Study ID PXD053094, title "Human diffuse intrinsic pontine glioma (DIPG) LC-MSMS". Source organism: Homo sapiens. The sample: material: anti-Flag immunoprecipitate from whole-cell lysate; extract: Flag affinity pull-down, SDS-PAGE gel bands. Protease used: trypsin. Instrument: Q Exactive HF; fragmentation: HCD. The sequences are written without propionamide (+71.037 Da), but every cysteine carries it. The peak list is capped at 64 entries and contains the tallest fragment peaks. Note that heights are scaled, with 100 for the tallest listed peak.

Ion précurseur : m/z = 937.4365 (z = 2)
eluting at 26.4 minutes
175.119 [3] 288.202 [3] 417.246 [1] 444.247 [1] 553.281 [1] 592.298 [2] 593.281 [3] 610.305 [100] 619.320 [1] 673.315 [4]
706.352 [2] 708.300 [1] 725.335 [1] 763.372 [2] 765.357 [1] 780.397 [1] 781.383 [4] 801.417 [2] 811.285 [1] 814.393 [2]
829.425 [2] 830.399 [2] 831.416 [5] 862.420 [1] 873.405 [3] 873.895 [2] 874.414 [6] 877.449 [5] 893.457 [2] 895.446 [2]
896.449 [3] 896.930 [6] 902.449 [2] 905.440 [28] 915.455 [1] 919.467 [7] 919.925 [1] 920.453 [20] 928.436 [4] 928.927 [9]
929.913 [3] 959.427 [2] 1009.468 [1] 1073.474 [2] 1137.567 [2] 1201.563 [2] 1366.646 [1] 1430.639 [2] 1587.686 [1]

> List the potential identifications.
KSEVNDKNHEM[Oxidation]EEIR, near certain

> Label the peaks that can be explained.
y1 (175.12); y2 (288.20); y3 (417.25); b4 (444.25); b6 (673.32); y12++ (765.36); b7 (801.42); y14++ (873.41); precursor-CH4SO++ (905.44); b8 (915.46); precursor-H2O++ (928.44); precursor-NH3++ (928.93); y7 (959.43); y8-CH4SO (1009.47); y8 (1073.47); y9-CH4SO (1137.57); y9 (1201.56); y11-CH4SO (1366.65); y11 (1430.64)

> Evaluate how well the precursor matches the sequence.
Theoretical m/z 937.4391; mass error -2.7 ppm.

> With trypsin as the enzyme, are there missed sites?
Count: 2. Location: after K1 and K7.

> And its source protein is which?
Structural maintenance of chromosomes protein 1A (SMC1A, Q14683), residues 881 to 895.